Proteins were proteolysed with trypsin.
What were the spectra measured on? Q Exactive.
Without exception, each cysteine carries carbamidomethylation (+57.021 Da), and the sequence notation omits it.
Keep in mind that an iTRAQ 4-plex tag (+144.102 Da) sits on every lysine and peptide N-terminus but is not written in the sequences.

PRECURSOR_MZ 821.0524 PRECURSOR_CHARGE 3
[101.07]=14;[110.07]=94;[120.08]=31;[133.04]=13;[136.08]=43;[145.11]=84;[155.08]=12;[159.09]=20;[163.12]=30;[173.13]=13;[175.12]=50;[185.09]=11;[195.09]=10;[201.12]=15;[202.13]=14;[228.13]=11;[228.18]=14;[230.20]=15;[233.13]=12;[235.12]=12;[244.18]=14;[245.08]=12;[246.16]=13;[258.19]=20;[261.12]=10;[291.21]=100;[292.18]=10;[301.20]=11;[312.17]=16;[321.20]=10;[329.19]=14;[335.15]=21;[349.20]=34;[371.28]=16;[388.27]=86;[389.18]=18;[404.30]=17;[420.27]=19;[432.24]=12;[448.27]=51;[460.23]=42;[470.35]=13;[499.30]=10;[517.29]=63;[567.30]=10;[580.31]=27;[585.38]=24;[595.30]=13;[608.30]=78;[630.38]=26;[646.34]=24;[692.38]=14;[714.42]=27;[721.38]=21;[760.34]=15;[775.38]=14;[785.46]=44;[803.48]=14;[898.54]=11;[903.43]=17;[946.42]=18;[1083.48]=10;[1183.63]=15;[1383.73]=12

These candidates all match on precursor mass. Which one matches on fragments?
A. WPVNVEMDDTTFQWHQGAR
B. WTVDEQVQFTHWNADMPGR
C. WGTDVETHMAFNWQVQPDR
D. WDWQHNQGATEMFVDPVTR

The answer is B. Matched b and y ion counts: 2 for A, 10 for B, 2 for C and 2 for D.

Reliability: 0.99
Identified fragments: y1 = 175.12; y3 = 329.19; y4 = 460.23; y7 = 760.34; y8 = 946.42; y9 = 1083.48; b2 = 432.24; b4 = 646.34; b5 = 775.38; b6 = 903.43; y3-17 = 312.17; imm(Q) = 101.07; imm(H) = 110.07; imm(F) = 120.08; imm(W) = 159.09; whole tag = 145.11